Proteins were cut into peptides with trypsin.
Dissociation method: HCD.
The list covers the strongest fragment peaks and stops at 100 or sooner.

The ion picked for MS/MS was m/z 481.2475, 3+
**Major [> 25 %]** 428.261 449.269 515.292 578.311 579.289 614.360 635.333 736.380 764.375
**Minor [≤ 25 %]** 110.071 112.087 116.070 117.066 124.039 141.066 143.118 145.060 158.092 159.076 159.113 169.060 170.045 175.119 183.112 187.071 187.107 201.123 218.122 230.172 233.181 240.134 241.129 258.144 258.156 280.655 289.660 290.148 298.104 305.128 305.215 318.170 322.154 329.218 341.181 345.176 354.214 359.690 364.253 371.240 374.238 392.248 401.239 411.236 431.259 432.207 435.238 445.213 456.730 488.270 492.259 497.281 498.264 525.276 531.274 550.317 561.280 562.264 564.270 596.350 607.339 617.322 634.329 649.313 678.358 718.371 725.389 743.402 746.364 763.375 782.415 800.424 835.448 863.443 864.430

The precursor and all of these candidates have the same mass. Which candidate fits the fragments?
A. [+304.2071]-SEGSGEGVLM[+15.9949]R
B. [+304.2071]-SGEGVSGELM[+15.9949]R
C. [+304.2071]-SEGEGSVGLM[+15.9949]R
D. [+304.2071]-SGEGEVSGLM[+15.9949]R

D, namely [+304.2071]-SGEGEVSGLM[+15.9949]R. Looking at matched b and y ions, we get 7 for A, 9 for B, 10 for C and 15 for D.

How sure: confident
Labelled peaks: 515.29 y5-CH4SO, 764.38 b5, 635.33 b4, 579.29 y5, 578.31 b3, 428.26 y4-CH4SO, 614.36 y6-CH4SO, 449.27 b2, 736.38 a5, 187.07 int(GE), 492.26 y4, 175.12 y1, 392.25 b1, 678.36 y6, 550.32 a3, 322.15 y2, 435.24 y3, 159.08 int(GE-CO), 371.24 y3-CH4SO, 617.32 b4-H2O, 187.11 int(VS), 746.36 b5-H2O, 258.16 y2-CH4SO, 305.22 cleaved tag, 800.42 y8-CH4SO, 158.09 y1-NH3, 290.15 y5++, 159.11 int(VS-CO), 743.40 y7-CH4SO, 431.26 b2-H2O, 607.34 a4, 145.06 int(SG), 240.13 int(SGL-H2O), 863.44 b6, 305.13 y2-NH3, 117.07 int(SG-CO), 258.14 int(SGL), 561.28 y5-H2O, 364.25 a1, 112.09 Imm-R-NH3, 218.12 y3++, 864.43 y8, 562.26 y5-NH3, 169.06 int(GE-H2O), 835.45 a6